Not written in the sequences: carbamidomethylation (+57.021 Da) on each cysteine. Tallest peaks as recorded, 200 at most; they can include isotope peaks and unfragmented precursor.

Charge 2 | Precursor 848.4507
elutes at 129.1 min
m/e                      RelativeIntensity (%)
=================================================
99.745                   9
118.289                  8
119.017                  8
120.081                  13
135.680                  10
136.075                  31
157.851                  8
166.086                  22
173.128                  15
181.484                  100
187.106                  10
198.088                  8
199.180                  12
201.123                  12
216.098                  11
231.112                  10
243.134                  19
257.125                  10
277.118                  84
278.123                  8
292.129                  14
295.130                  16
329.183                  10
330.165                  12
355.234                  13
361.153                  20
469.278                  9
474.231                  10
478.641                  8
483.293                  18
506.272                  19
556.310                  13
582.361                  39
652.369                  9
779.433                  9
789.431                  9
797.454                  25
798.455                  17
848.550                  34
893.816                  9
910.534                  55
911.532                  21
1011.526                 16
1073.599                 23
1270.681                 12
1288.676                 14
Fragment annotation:
ion	m/z
immonium F	120.081
immonium Y	136.075
y1	166.086
int(SI-CO)	173.128
int(SQ-H2O)	198.088
a2	199.180
int(SI)	201.123
int(SQ)	216.098
int(IE)	243.134
int(QQ)	257.125
y2-H2O	277.118
y2-H2O 13C	278.123
int(YQ)	292.129
y2	295.130
int(SQI)	329.183
int(SIE)	330.165
b3	355.234
int(LQQV)	469.278
b4	483.293
b5	582.361
b6-NH3	652.369
b7-H2O	779.433
b7	797.454
b7 13C	798.455
b8	910.534
b8 13C	911.532
b9	1073.599
b11-H2O	1270.681
b11	1288.676
Plausible peptides:
- LLQQVSQIYQSIEF (confidence 0.99)
Mods: none
Calculated monoisotopic mass: 1694.8879 Da
Error: -0.6 ppm
Share of listed intensity explained: 65%
Backbone bonds with an ion: 9 of 13
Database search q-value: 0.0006
From protein: Eukaryotic translation initiation factor 3 subunit A (EIF3A, Q14152)
Position in protein: 439-452
Organism: Homo sapiens
Neutral mass: 1694.887 Da

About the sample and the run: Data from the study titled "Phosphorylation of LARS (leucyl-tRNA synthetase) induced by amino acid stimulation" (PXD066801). Species sampled: Homo sapiens. Proteins were digested with trypsin. Which instrument? Orbitrap Eclipse.